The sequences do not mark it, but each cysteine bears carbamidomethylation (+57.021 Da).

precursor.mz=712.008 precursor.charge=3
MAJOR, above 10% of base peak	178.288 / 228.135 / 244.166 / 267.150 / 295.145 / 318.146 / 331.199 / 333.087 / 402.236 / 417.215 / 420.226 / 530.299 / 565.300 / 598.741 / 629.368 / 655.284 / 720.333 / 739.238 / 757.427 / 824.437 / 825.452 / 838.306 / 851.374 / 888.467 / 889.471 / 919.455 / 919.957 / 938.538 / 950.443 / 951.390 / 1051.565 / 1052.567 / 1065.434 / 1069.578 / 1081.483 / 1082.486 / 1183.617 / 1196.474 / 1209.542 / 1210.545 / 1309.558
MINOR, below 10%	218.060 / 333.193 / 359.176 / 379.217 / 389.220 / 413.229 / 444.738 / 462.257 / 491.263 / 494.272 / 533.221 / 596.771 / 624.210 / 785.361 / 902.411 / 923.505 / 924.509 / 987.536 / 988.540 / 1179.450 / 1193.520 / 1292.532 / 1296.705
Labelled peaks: y2 244.166, y3 331.199, y4 402.236, y5 565.300, y7 825.452, y7²⁺ 413.229, y8 938.538, y9 1069.578, y10 1183.617, y11 1296.705, b2 218.060, b3 333.087, b5 624.210, b6 739.238, b7 838.306, b8 951.390, b9 1065.434, b10 1196.474, b11 1309.558, y9-H2O 1051.565, b10-NH3 1179.450, b11-NH3 1292.532, int. LN 228.135, int. LNM 359.176, y9-H2O iso1 1052.567
What it could be:
- GCDYQDVLNMLLFYASPK [99%]
Modified residues: only the fixed ones
Bond coverage: 13 of 17
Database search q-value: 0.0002
Measured neutral mass: 2133.002 Da

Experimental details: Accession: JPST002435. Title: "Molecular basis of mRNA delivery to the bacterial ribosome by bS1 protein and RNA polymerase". The specimen is from Escherichia coli. Proteolysis: trypsin. Tandem mass spectra were obtained on Orbitrap Fusion Lumos by means of HCD fragmentation.